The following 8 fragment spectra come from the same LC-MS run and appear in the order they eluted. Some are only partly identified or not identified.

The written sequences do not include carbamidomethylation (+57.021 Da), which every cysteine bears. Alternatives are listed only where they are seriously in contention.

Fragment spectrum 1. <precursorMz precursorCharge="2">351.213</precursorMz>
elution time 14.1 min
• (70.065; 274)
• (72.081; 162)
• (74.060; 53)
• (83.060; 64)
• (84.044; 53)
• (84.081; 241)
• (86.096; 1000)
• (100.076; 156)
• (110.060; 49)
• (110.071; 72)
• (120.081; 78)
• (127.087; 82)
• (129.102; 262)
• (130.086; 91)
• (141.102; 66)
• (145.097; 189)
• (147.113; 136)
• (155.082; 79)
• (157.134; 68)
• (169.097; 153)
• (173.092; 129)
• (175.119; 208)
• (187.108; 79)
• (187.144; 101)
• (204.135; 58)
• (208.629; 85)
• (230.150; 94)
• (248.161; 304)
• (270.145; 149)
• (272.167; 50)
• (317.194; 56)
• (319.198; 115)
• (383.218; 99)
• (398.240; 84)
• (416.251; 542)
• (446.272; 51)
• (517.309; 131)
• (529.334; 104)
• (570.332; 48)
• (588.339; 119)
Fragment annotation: {"147.113": "y1 +K", "248.161": "y2 +T", "319.198": "y3 +A", "416.251": "y4 +P", "208.629": "y4++", "529.334": "y5 +L", "173.092": "b2 +AT", "129.102": "y1-H2O", "130.086": "y1-NH3", "230.150": "y2-H2O", "398.240": "y4-H2O", "155.082": "b2-H2O", "145.097": "a2", "141.102": "int. PA-CO", "169.097": "int. PA", "270.145": "int. PAT", "70.065": "Imm-P", "74.060": "Imm-T", "84.081": "Imm-K-NH3", "86.096": "Imm-L/I"}
Likeliest peptide: ATLPATK [firm]
Residues the ladder does not order: A1-T2

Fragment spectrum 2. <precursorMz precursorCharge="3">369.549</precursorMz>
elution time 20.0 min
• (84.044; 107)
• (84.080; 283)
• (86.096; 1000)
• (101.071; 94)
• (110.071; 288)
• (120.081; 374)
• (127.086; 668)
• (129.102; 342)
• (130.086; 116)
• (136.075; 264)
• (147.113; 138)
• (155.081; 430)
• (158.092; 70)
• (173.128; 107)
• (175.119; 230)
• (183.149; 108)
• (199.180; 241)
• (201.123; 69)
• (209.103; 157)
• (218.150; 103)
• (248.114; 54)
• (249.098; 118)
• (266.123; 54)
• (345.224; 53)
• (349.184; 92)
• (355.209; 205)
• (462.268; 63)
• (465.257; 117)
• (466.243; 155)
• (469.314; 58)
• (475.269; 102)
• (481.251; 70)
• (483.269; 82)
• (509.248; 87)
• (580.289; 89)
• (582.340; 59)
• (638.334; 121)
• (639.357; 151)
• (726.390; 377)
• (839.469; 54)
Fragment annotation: {"147.113": "y1 +K", "218.150": "y2 +A", "355.209": "y3 +H", "483.269": "y4 +Q", "582.340": "y5 +V", "639.357": "y6 +G", "726.390": "y7 +S", "839.469": "y8 +L", "155.081": "b2 +GP", "129.102": "y1-H2O", "130.086": "y1-NH3", "201.123": "y2-NH3", "465.257": "y4-H2O", "466.243": "y4-NH3", "127.086": "a2", "209.103": "int. HA", "266.123": "int. QH", "84.044": "Imm-Q-NH3", "84.080": "Imm-K-NH3", "86.096": "Imm-L/I", "101.071": "Imm-Q", "110.071": "Imm-H"}
Likeliest peptide: GPLLSGVQHAK [firm]
Residues the ladder does not order: G1-P2

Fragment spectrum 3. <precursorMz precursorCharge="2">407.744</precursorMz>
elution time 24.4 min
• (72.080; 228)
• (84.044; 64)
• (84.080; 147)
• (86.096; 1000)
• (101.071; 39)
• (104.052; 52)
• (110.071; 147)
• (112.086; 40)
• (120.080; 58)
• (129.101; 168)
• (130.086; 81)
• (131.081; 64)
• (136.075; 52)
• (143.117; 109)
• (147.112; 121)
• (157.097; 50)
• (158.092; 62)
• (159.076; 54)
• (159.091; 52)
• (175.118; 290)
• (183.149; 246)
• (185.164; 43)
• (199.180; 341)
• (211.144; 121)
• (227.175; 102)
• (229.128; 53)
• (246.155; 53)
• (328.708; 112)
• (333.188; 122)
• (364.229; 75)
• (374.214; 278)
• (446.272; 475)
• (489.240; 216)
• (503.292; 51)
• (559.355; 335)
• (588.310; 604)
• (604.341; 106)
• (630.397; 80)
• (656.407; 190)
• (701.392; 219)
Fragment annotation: {"175.118": "y1 +R", "246.155": "y2 +A", "374.214": "y3 +Q", "489.240": "y4 +D", "588.310": "y5 +V", "701.392": "y6 +L", "227.175": "b2 +LL", "158.092": "y1-NH3", "229.128": "y2-NH3", "199.180": "a2", "72.080": "Imm-V", "84.044": "Imm-Q-NH3", "86.096": "Imm-L/I", "101.071": "Imm-Q", "112.086": "Imm-R-NH3"}
Likeliest peptide: LLVDQAR [firm]
Residues the ladder does not order: none
Likely co-fragmented peptide: ASPLLSAR (2+, m/z 407.74): b2 159.076, y3 333.188, y4 446.272, y5 559.355, y6 656.407

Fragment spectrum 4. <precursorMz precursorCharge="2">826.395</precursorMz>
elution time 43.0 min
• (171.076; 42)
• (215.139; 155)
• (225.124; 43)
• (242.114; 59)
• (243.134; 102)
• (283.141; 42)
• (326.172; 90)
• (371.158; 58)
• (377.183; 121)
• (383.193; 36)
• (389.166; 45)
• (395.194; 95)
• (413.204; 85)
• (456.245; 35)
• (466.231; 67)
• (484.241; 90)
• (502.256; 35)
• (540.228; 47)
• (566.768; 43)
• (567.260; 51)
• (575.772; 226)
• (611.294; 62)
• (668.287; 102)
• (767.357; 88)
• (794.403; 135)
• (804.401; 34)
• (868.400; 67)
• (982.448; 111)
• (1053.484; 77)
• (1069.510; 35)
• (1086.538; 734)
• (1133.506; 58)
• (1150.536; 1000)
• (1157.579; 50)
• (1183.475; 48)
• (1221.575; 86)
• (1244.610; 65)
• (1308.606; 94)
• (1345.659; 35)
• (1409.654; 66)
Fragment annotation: {"540.228": "y4", "668.287": "y5 +Q", "767.357": "y6 +V", "868.400": "y7 +T", "982.448": "y8 +N", "1053.484": "y9 +A", "1150.536": "y10 +P", "575.772": "y10++", "1221.575": "y11 +A", "611.294": "y11++", "1308.606": "y12 +S", "1409.654": "y13 +T", "243.134": "b2 +EI", "502.256": "b5 +TSA", "804.401": "y7-CH4SO", "1086.538": "y10-CH4SO", "1133.506": "y10-NH3", "566.768": "y10-H2O++", "567.260": "y10-NH3++", "1157.579": "y11-CH4SO", "1244.610": "y12-CH4SO", "1345.659": "y13-CH4SO", "225.124": "b2-H2O", "326.172": "b3-H2O", "413.204": "b4-H2O", "484.241": "b5-H2O", "215.139": "a2", "283.141": "int. PAN"}
Likeliest peptide: EITSAPANTVQSM[Oxidation]MR [tentative] or EITSAPANTVQSMM[Oxidation]R [tentative]

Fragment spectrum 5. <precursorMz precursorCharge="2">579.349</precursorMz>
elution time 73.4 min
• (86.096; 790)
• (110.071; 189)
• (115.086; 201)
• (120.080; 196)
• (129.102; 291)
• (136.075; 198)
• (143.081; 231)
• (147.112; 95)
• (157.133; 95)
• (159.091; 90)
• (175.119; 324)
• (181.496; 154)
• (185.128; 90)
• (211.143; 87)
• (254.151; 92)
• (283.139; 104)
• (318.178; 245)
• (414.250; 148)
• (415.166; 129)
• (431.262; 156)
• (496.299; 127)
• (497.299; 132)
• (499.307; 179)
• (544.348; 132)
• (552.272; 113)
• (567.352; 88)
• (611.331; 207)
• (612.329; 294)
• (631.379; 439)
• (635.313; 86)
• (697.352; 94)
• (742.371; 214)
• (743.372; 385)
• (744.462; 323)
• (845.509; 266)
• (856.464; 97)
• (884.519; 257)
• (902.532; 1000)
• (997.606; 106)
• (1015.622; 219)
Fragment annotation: {"147.112": "y1 +K", "318.178": "y3 +GN", "431.262": "y4 +L", "544.348": "y5 +L", "631.379": "y6 +S", "744.462": "y7 +L", "845.509": "y8 +T", "902.532": "y9 +G", "1015.622": "y10 +L", "143.081": "b2 +AA", "129.102": "y1-H2O", "414.250": "y8-H2O++", "884.519": "y9-H2O", "997.606": "y10-H2O", "499.307": "y10-H2O++", "115.086": "a2", "157.133": "int. AL-CO", "185.128": "int. AL", "86.096": "Imm-L/I"}
Likeliest peptide: AALGTLSLLGNK [firm]
Residues the ladder does not order: G10-N11

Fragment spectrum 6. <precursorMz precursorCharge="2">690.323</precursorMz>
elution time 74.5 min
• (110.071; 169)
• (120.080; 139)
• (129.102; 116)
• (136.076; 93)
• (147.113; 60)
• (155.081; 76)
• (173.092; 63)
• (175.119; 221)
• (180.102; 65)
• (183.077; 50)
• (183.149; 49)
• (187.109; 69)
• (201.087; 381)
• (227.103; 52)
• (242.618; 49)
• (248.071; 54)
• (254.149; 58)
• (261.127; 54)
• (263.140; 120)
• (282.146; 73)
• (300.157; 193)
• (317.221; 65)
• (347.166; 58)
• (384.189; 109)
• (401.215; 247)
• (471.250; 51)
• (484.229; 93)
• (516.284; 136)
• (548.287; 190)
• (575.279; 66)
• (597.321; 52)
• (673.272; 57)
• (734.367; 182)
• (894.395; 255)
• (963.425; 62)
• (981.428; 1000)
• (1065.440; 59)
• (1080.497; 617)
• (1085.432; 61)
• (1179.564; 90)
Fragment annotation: {"175.119": "y1 +R", "401.215": "y3 +PE", "548.287": "y4 +F", "734.367": "y5 +W", "894.395": "y6 +C", "981.428": "y7 +S", "1080.497": "y8 +V", "1179.564": "y9 +V", "201.087": "b2 +EA", "300.157": "b3 +V", "384.189": "y3-NH3", "963.425": "y7-H2O", "183.077": "b2-H2O", "282.146": "b3-H2O", "173.092": "a2", "187.109": "int. VS", "227.103": "int. PE", "248.071": "int. SC", "120.080": "Imm-F"}
Likeliest peptide: EAVVSCWFPER [firm]
Residues the ladder does not order: E1-A2, P9-E10

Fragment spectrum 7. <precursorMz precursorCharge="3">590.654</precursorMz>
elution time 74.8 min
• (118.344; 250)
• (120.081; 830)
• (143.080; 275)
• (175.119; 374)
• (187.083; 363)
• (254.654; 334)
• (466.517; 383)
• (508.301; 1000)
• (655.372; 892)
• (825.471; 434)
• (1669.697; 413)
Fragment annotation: {"175.119": "y1 +R", "508.301": "y4 +PHV", "254.654": "y4++", "655.372": "y5 +F", "825.471": "y7 +AV", "143.080": "b2 +AA", "120.081": "Imm-F"}
Likeliest peptide: AAFNATLQQAVFPHVR [good]
Residues the ladder does not order: F3-Q9, A10-V11, P13-V15

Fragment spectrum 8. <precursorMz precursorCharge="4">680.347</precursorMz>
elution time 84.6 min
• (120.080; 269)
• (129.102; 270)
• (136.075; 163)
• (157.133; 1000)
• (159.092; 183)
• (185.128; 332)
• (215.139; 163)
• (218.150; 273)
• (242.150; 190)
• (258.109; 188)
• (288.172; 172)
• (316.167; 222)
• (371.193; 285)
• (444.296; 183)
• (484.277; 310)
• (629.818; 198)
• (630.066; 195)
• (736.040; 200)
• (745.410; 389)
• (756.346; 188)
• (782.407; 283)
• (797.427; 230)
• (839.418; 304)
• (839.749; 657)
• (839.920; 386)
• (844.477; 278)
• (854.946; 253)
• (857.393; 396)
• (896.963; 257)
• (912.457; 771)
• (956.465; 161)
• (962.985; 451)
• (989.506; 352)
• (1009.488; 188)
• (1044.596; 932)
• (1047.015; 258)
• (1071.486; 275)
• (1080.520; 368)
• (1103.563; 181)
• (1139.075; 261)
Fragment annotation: {"218.150": "y2 +AK", "1009.488": "y8", "1080.520": "y9 +A", "782.407": "y13++", "839.920": "y14++ +D", "989.506": "y16++ +WL", "1047.015": "y17++ +D", "1103.563": "y18++ +L", "736.040": "y18+++", "1139.075": "y19++ +A", "185.128": "b2 +AI", "129.102": "y1-H2O", "157.133": "a2", "371.193": "int. IQE", "120.080": "Imm-F", "159.092": "Imm-W"}
Likeliest peptide: AIQEALDWLDKNQLAEKEEFEAK [good]
Residues the ladder does not order: A1-I2, Q3-E4, W8-L9, K11-L14, E16-E21, A22-K23

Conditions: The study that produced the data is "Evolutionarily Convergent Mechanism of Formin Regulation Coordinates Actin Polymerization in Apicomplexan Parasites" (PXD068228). The specimen is from Toxoplasma gondii ME49. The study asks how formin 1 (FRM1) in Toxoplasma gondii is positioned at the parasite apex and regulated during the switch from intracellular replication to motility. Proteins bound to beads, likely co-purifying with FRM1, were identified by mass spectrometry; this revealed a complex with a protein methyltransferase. The sample: strain: ME49; extract: in-gel tryptic digest. Enzymatic digestion was performed using trypsin. Instrument for these spectra: Orbitrap Eclipse.